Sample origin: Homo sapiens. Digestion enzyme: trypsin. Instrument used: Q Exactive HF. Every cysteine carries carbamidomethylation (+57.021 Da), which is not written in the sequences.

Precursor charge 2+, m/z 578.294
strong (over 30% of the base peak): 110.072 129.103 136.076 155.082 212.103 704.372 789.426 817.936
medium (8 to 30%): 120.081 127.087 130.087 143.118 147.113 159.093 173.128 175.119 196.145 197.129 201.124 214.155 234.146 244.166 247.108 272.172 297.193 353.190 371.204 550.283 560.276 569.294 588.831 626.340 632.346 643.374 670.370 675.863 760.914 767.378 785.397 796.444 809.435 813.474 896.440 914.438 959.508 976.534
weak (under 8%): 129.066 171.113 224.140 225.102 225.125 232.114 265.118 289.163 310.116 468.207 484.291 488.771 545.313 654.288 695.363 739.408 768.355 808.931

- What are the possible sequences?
  QLEDWLHSK
Probability: 0.99
Also possible: none found

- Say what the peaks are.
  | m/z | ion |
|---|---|
| 110.07 | imm(H) |
| 129.10 | y1-H2O |
| 147.11 | y1 |
| 371.20 | y3 |
| 569.29 | parent-H2O++ |
| 234.15 | y2 |
| 914.44 | y7 |
| 214.16 | a2 |
| 130.09 | y1-NH3 |
| 159.09 | imm(W) |
| 785.40 | b6 |
| 670.37 | y5 |
| 767.38 | b6-H2O |
| 896.44 | y7-H2O |
| 353.19 | y3-H2O |
| 484.29 | y4 |
| 224.14 | b2-H2O |
| 225.13 | b2-NH3 |
| 468.21 | b4-H2O |
| 768.36 | b6-NH3 |
| 654.29 | b5-H2O |

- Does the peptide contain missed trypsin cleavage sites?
  Count: 0.